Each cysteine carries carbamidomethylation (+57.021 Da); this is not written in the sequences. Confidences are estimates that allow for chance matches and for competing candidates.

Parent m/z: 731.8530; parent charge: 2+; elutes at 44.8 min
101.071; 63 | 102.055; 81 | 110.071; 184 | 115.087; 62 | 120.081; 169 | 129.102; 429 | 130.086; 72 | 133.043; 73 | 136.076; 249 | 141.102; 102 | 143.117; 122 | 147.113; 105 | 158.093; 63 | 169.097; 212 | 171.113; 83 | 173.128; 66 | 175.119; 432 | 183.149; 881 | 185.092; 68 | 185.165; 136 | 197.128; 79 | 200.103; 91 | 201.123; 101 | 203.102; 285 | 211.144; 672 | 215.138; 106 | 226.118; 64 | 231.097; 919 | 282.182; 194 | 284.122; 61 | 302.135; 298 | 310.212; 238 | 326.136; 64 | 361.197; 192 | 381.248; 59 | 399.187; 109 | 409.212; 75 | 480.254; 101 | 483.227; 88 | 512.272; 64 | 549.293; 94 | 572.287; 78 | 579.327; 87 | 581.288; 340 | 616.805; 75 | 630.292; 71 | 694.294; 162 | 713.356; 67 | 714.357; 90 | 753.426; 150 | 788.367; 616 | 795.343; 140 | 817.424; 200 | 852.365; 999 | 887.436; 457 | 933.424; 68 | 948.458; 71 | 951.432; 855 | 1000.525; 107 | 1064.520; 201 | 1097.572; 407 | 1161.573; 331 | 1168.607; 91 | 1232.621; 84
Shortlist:
1. TEAPIVGTGM[+15.9949]EWR [high, 99%]
Molecular formula: C63H99N17O21S
Monoisotopic mass: 1461.6922 Da
Error: -0.5 ppm
Intensity explained: 74%
Bonds covered: 9 of 12
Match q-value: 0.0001
Precursor neutral mass: 1461.691 Da
Fragment ions:
- imm E, 102.055
- internal AP-CO, 141.102
- y1-NH3, 158.093
- internal AP, 169.097
- y1, 175.119
- internal PI-CO, 183.149
- a2, 203.102
- internal PI, 211.144
- b2, 231.097
- internal API, 282.182
- b3-H2O, 284.122
- b3, 302.135
- internal PIV, 310.212
- y2, 361.197
- internal APIV, 381.248
- b4, 399.187
- b5, 512.272
- y10-CH4SO^2, 549.293
- y10-H2O^2, 572.287
- y10^2, 581.288
- y11^2, 616.805
- y5, 694.294
- y7-CH4SO, 788.367
- y6, 795.343
- y7, 852.365
- y8-CH4SO, 887.436
- y8-H2O, 933.424
- y8, 951.432
- y9-CH4SO, 1000.525
- y9, 1064.520
- y10-CH4SO, 1097.572
- y10, 1161.573
- y11-CH4SO, 1168.607

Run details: Sample species: Moorella thermoacetica ATCC 39073. Sample conditions: strain: ATCC 39073; material: spores; treatment: sporulation at 55 °C; medium: meat liver agar; extract: total spore protein extract. Cleavage enzyme: trypsin. Peptides were fragmented with HCD and the spectra were recorded on Exactive Plus.